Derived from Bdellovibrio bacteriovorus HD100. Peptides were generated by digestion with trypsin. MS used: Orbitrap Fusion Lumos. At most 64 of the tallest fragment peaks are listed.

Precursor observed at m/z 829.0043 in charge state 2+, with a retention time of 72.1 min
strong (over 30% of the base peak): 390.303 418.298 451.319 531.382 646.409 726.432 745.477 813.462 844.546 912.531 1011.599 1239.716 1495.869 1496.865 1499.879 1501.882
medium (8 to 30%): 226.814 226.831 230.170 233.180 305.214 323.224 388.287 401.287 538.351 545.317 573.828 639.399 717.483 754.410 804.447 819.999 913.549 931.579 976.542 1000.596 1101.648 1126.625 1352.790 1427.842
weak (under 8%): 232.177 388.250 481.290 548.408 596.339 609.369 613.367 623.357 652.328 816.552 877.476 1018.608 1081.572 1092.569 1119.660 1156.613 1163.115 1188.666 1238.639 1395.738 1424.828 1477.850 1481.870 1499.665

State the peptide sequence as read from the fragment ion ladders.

The 2+ precursor ion, m/z 829.0043, has neutral mass 1655.994 Da.

y ladder from the C-terminus, baseline water + proton = 19.018:
y1 451.319: +432.301 = K(+304.21)
y2 538.351: +87.032 = S
y3 639.399: +101.048 = T
y4 726.432: +87.033 = S
y5 813.462: +87.030 = S
y6 912.531: +99.069 = V
y7 1011.599: +99.068 = V
y8 1126.625: +115.026 = D
y9 1239.716: +113.091 = L/I
The whole peptide (MH+) lies 417.29 above the last y ion, matching L/I with the terminal +304.21

b series, N-terminal end first, starting from the mass of a proton (1.007):
b1 418.298: +417.291 = L/I with the terminal +304.21
b2 531.382: +113.084 = L/I
b3 646.409: +115.027 = D
b4 745.477: +99.068 = V
b5 844.546: +99.069 = V
b6 931.579: +87.033 = S
b7 1018.608: +87.029 = S
b8 1119.660: +101.052 = T
Subtract the last b ion from the whole peptide (MH+, less water): 519.33 = a gap consistent with K(+304.21) + S

The matched peptide reads (tmtpro)-IIDVVSSTSK(tmtpro) and has a calculated mass of 1655.995 Da. Caveat: nothing in these steps tells L from I.

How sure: very high, 99%
Fragment annotation:
305.21  whole tag
390.30  a1
418.30  b1
451.32  y1
531.38  b2
538.35  y2
639.40  y3
646.41  b3
717.48  a4
726.43  y4
745.48  b4
813.46  y5
816.55  a5
820.00  precursor-H2O(2+)
844.55  b5
912.53  y6
931.58  b6
1000.60  b7-H2O
1011.60  y7
1018.61  b7
1101.65  b8-H2O
1119.66  b8
1126.63  y8
1239.72  y9